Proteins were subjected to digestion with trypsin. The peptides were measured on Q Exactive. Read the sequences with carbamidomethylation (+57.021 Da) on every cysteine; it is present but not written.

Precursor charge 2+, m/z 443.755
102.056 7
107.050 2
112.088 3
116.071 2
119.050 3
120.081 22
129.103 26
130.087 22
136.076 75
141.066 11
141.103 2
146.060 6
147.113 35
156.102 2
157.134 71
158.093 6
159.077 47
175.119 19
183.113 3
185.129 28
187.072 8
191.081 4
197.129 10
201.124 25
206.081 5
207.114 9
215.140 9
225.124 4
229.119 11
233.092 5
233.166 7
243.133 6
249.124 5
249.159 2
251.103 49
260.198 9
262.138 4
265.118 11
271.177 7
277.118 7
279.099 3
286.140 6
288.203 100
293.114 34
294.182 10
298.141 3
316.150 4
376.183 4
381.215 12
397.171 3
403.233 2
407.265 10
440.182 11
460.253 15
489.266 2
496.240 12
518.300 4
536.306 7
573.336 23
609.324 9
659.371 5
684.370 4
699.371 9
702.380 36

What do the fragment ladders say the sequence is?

The precursor is at m/z 443.755, its charge is 2+, and its neutral mass is 885.495 Da.

y ladder as read from the C-terminus, with water plus a proton (19.018) as the base:
y1 175.119: +156.101 = R
y2 288.203: +113.084 = L/I
y3 403.233: +115.030 = D
y4 460.253: +57.020 = G
y5 573.336: +113.083 = L/I
y6 702.380: +129.044 = E
What remains between the final y ion and the whole peptide (MH+)? 184.12 = tentatively A + L/I, order unknown

So far the sequence reads [184.12]ELGDLR, with masses in place of the unread parts. Leu and Ile weigh the same, so both are written L.

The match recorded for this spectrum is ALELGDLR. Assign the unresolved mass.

- AL: calculated 184.121, observed 184.12
Its calculated mass is 885.492 Da, and the precursor gives 885.495.

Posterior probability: 0.99
Identified fragments: 175.12 [y1], 288.20 [y2], 403.23 [y3], 460.25 [y4], 573.34 [y5], 702.38 [y6], 185.13 [b2], 158.09 [y1-NH3], 271.18 [y2-NH3], 684.37 [y6-H2O], 157.13 [a2], 102.06 [imm. E], 112.09 [imm. R-NH3]
Probably mixed in: DLGLLNDK/2 at m/z 444.25, with 147.11 [y1], 229.12 [b2], 262.14 [y2], 286.14 [b3], 376.18 [y3], 489.27 [y4], 659.37 [y6]